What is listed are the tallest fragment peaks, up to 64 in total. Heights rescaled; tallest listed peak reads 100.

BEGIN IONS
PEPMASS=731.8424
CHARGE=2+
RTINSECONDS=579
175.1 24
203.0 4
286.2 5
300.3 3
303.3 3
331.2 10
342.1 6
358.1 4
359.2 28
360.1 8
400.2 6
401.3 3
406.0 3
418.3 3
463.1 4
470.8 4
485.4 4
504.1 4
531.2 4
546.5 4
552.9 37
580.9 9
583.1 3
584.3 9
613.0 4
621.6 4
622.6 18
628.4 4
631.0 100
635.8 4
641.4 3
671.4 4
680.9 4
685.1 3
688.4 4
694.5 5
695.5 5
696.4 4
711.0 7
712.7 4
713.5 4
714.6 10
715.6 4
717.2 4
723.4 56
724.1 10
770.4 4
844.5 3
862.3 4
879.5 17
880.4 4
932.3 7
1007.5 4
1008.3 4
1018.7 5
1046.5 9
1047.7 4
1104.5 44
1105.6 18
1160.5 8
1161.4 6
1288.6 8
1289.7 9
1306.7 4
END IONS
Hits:
1) SDRPQGQYNNQR (prob. 0.99)
Mods: none
Formula: C58H91N23O22
Monoisotopic mass: 1461.6709 Da
Bond coverage: 11 of 11
Organism: Ruminiclostridium cellulolyticum
Precursor neutral mass: 1461.670 Da
Fragment matches: y1 = 175.1, b2 = 203.0, y2-NH3 = 286.2, y2 = 303.3, a3 = 331.2, b3 = 359.2, b3 13C = 360.1, y3-NH3 = 400.2, y4 = 531.2, y9^2+ = 552.9, b10^2+ = 580.9, b5 = 584.3, y10^2+ = 631.0, b6 = 641.4, y11^2+ = 688.4, y5 = 694.5, y7-NH3 = 862.3, y7 = 879.5, y7 13C = 880.4, b8 = 932.3, y8 = 1007.5, b9 = 1046.5, b9 13C = 1047.7, y9 = 1104.5, y9 13C = 1105.6, b10 = 1160.5, b10 13C = 1161.4, b11 = 1288.6

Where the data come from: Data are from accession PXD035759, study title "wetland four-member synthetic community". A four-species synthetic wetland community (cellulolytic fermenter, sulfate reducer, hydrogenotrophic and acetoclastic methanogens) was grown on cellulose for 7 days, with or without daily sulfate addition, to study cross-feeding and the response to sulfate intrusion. Sample conditions: organism: Ruminiclostridium cellulolyticum + Desulfovibrio vulgaris + Methanospirillum hungatei + Methanosaeta concilii; strain: H10 + Hildenborough + JF-1 + GP6; material: cells (quad-culture cell pellet); medium: modified VM medium with 10 g/L cellulose. The enzyme used for digestion was trypsin. Run on LTQ Orbitrap Elite, fragmented with HCD. Expect fragment mass errors of up to 0.5 m/z.